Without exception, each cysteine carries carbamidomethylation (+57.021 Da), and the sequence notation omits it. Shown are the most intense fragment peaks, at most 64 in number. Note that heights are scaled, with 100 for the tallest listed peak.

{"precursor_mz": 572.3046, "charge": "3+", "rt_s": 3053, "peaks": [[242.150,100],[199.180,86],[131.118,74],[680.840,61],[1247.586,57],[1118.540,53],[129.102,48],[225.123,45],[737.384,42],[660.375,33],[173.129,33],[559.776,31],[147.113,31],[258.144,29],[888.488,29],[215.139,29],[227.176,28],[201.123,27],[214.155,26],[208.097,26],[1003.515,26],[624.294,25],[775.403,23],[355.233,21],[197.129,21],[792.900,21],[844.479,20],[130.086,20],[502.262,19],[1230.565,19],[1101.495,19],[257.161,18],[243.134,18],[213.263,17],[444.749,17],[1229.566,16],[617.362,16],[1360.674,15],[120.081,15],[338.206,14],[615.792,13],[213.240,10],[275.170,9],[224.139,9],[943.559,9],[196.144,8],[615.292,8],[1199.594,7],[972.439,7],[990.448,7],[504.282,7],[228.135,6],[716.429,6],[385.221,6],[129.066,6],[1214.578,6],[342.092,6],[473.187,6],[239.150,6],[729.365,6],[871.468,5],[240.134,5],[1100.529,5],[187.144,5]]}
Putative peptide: IQLLEDDLDRTQQK
Assignment confidence: almost certain
Next best: none close
Elemental formula: C72H123N21O27; Bond coverage: 11 of 13; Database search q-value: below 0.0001; Protein's organism: Dreissena polymorpha; Precursor neutral mass: 1713.892 Da
Labelled peaks:
m/z 147.113: y1+ +K
m/z 275.170: y2+ +Q
m/z 504.282: y4+ +TQ
m/z 660.375: y5+ +R
m/z 775.403: y6+ +D
m/z 888.488: y7+ +L
m/z 444.749: y7++
m/z 1003.515: y8+ +D
m/z 502.262: y8++
m/z 1118.540: y9+ +D
m/z 559.776: y9++
m/z 1247.586: y10+ +E
m/z 624.294: y10++
m/z 1360.674: y11+ +L
m/z 680.840: y11++
m/z 737.384: y12++ +L
m/z 242.150: b2+ +IQ
m/z 355.233: b3+ +L
m/z 129.102: y1-H2O+
m/z 130.086: y1-NH3+
m/z 257.161: y2-H2O+
m/z 258.144: y2-NH3+
m/z 385.221: y3-H2O+
m/z 871.468: y7-NH3+
m/z 1100.529: y9-H2O+
m/z 1229.566: y10-H2O+
m/z 1230.565: y10-NH3+
m/z 615.292: y10-H2O++
m/z 615.792: y10-NH3++
m/z 792.900: y13-NH3++
m/z 224.139: b2-H2O+
m/z 225.123: b2-NH3+
m/z 338.206: b3-NH3+
m/z 214.155: a2+
m/z 199.180: int(LL-CO)
m/z 215.139: int(LE-CO)
m/z 227.176: int(LL)
m/z 243.134: int(LE)
m/z 473.187: int(LEDD)

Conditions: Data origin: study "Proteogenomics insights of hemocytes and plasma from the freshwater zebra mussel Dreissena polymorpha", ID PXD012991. The sample comes from Dreissena polymorpha. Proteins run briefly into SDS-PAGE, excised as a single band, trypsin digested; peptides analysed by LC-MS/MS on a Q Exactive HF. The digesting enzyme was trypsin.